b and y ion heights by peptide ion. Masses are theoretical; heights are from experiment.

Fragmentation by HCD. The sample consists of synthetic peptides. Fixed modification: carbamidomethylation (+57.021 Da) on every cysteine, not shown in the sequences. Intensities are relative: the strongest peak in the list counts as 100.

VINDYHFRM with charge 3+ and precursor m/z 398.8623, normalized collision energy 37
(150.058 4) <y1>
(213.160 5) <b2>
(295.647 59) <y4(2+)>
(306.159 24) <y2>
(377.179 13) <y5(2+)>
(434.692 7) <y6(2+)>
(442.230 4) <b4>
(453.228 100) <y3>
(491.714 7) <y7(2+)>
(590.287 94) <y4>
(753.350 64) <y5>
(868.377 32) <y6>
(982.420 33) <y7>

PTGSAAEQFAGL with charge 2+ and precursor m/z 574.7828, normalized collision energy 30
(132.102 63) <y1>
(189.123 100) <y2>
(199.108 8) <b2>
(256.129 4) <b3>
(260.160 24) <y3>
(343.161 6) <b4>
(407.229 9) <y4>
(414.198 16) <b5>
(485.235 40) <b6>
(614.278 31) <b7>
(664.330 3) <y6>
(742.337 98) <b8>
(889.405 28) <b9>
(960.442 10) <b10>
(1017.464 8) <b11>

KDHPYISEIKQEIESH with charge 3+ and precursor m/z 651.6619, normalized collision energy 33
(156.077 100) <y1>
(243.109 51) <y2>
(244.129 10) <b2>
(321.156 2) <b5(2+)>
(371.672 1) <y6(2+)>
(372.151 17) <y3>
(377.698 2) <b6(2+)>
(381.188 33) <b3>
(421.214 2) <b7(2+)>
(435.719 11) <y7(2+)>
(478.241 1) <b4>
(485.235 12) <y4>
(485.735 4) <b8(2+)>
(492.261 5) <y8(2+)>
(542.277 1) <b9(2+)>
(556.783 1) <y9(2+)>
(600.299 4) <y10(2+)>
(606.325 2) <b10(2+)>
(614.278 12) <y5>
(641.304 6) <b5>
(656.841 4) <y11(2+)>
(670.354 3) <b11(2+)>
(734.875 3) <b12(2+)>
(738.372 3) <y12(2+)>
(742.337 12) <y6>
(754.388 6) <b6>
(786.899 11) <y13(2+)>
(791.417 1) <b13(2+)>
(841.420 3) <b7>
(855.428 1) <y14(2+)>
(855.938 2) <b14(2+)>
(870.432 12) <y7>
(899.455 1) <b15(2+)>
(912.942 1) <y15(2+)>
(970.463 14) <b8>
(983.516 3) <y8>
(1083.547 8) <b9>
(1112.558 1) <y9>
(1199.590 4) <y10>
(1211.642 1) <b10>
(1312.674 1) <y11>

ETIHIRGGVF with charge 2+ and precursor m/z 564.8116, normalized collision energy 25
(166.086 97) <y1>
(231.098 17) <b2>
(393.224 100) <y7(2+)>
(432.738 13) <b8(2+)>
(449.767 51) <y8(2+)>
(481.241 29) <b4>
(482.272 83) <b9(2+)>
(500.290 23) <y9(2+)>
(535.299 45) <y5>
(594.325 19) <b5>
(648.383 72) <y6>
(785.442 76) <y7>
(898.526 17) <y8>

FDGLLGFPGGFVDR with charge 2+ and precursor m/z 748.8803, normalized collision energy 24
(175.119 3) <y1>
(263.103 3) <b2>
(290.146 2) <y2>
(320.124 18) <b3>
(374.193 2) <y7(2+)>
(389.214 1) <y3>
(433.208 18) <b4>
(447.727 1) <y8(2+)>
(532.780 2) <y10(2+)>
(536.283 1) <y4>
(546.292 10) <b5>
(589.322 1) <y11(2+)>
(593.304 1) <y5>
(603.314 8) <b6>
(617.833 1) <y12(2+)>
(650.326 3) <y6>
(675.346 1) <y13(2+)>
(747.378 100) <y7>
(750.382 15) <b7>
(847.435 1) <b8>
(894.447 15) <y8>
(904.456 1) <b9>
(951.468 68) <y9>
(961.478 1) <b10>
(1064.552 30) <y10>
(1108.546 1) <b11>
(1177.636 1) <y11>
(1207.615 1) <b12>
(1234.658 2) <y12>
(1322.642 1) <b13>
(1349.685 1) <y13>

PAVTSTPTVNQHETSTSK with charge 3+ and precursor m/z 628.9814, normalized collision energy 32
(147.113 13) <y1>
(169.097 95) <b2>
(234.145 9) <y2>
(268.166 30) <b3>
(335.193 5) <y3>
(369.213 11) <b4>
(395.190 3) <y7(2+)>
(422.225 7) <y4>
(456.245 3) <b5>
(516.241 5) <y9(2+)>
(523.272 9) <y5>
(557.293 8) <b6>
(565.775 7) <y10(2+)>
(616.299 6) <y11(2+)>
(617.315 3) <b12(2+)>
(652.315 10) <y6>
(664.826 100) <y12(2+)>
(715.350 26) <y13(2+)>
(758.866 15) <y14(2+)>
(789.374 16) <y7>
(809.389 27) <y15(2+)>
(858.924 16) <y16(2+)>
(894.442 12) <y17(2+)>
(917.432 8) <y8>
(1031.475 24) <y9>
(1130.544 11) <y10>
(1231.591 6) <y11>
(1328.644 34) <y12>

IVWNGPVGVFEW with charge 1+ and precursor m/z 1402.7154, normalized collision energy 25
(205.097 1) <y1>
(213.160 1) <b2>
(334.140 2) <y2>
(399.239 3) <b3>
(481.208 4) <y3>
(513.282 10) <b4>
(570.303 18) <b5>
(667.356 6) <b6>
(766.425 45) <b7>
(823.446 25) <b8>
(833.419 75) <y7>
(890.441 100) <y8>
(922.515 86) <b9>
(1004.484 33) <y9>
(1069.583 28) <b10>
(1190.563 50) <y10>
(1198.625 35) <b11>
(1289.631 2) <y11>

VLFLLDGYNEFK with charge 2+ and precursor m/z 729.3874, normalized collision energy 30
(147.113 5) <y1>
(213.160 60) <b2>
(294.181 8) <y2>
(360.228 56) <b3>
(423.224 2) <y3>
(473.312 15) <b4>
(493.235 5) <y8(2+)>
(537.267 6) <y4>
(586.396 2) <b5>
(623.311 1) <y10(2+)>
(700.330 5) <y5>
(757.352 26) <y6>
(872.378 100) <y7>
(985.463 87) <y8>
(1098.547 34) <y9>
(1245.615 35) <y10>
(1358.699 2) <y11>